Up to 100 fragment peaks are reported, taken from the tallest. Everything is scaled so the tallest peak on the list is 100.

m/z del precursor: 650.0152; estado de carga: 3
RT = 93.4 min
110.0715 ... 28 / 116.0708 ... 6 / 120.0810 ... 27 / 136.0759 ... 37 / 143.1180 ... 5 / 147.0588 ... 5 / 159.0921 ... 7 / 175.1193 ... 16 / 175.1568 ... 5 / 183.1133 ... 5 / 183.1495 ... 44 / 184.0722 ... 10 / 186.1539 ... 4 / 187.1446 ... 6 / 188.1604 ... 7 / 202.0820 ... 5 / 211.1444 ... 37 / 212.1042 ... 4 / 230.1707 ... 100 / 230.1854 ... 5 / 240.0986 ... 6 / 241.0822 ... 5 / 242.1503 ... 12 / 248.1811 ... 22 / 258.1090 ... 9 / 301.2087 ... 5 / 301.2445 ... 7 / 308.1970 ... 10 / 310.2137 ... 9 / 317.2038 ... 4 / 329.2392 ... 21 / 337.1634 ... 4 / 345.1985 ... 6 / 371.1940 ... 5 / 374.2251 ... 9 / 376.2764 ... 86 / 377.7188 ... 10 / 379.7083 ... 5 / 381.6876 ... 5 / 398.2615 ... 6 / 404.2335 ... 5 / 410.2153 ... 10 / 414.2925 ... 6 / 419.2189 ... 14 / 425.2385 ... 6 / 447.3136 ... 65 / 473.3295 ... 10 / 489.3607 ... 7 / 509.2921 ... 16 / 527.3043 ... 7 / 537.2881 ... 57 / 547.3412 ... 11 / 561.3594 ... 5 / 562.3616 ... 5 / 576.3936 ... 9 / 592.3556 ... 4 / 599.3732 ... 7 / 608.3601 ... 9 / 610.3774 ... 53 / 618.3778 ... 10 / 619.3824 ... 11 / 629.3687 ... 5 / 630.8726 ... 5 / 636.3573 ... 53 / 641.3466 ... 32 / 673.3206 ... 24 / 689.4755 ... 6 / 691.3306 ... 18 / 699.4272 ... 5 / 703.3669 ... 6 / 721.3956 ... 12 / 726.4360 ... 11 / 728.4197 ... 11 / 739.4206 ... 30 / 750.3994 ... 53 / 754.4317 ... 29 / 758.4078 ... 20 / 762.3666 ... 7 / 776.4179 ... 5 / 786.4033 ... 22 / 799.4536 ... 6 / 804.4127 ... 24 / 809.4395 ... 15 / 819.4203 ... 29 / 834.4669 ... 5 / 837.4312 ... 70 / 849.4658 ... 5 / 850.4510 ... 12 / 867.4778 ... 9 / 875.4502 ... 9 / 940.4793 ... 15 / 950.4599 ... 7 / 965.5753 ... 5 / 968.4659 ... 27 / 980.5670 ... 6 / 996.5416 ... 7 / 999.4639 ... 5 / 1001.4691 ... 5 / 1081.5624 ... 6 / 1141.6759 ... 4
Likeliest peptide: [TMT6plex]-SGYVNSMLQEYAK[TMT6plex] (99%)
Mass error: +3.1 ppm; Explained intensity: 53%; Bond coverage: 12 of 12; Organism: Homo sapiens; Neutral mass: 1947.024 Da; Specificity: one end was not made by the enzyme
Interpreted peaks: 376.2764 [y1], 447.3136 [y2], 610.3774 [y3], 739.4206 [y4], 867.4778 [y5], 980.5670 [y6], 317.2038 [b1], 374.2251 [b2], 537.2881 [b3], 636.3573 [b4], 750.3994 [b5], 837.4312 [b6], 968.4659 [b7], 1081.5624 [b8], 849.4658 [y5-H2O], 850.4510 [y5-NH3], 425.2385 [y5-H2O 2+], 819.4203 [b6-H2O], 950.4599 [b7-H2O], 509.2921 [a3], 608.3601 [a4], 809.4395 [a6], 940.4793 [a7], 184.0722 [int(NS-H2O)], 202.0820 [int(NS)], 240.0986 [int(QE-H2O)], 242.1503 [int(LQ)], 258.1090 [int(QE)], 371.1940 [int(LQE)], 136.0759 [imm Y], 230.1707 [intact tag]

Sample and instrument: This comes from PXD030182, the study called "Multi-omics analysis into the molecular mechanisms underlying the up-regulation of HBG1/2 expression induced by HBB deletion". The sample material stems from Homo sapiens. Sample details: strain: HUDEP2; material: cells; mixed conditions: wild type and HBB knockout. Protein cleavage by trypsin. Setup: LTQ Orbitrap, HCD.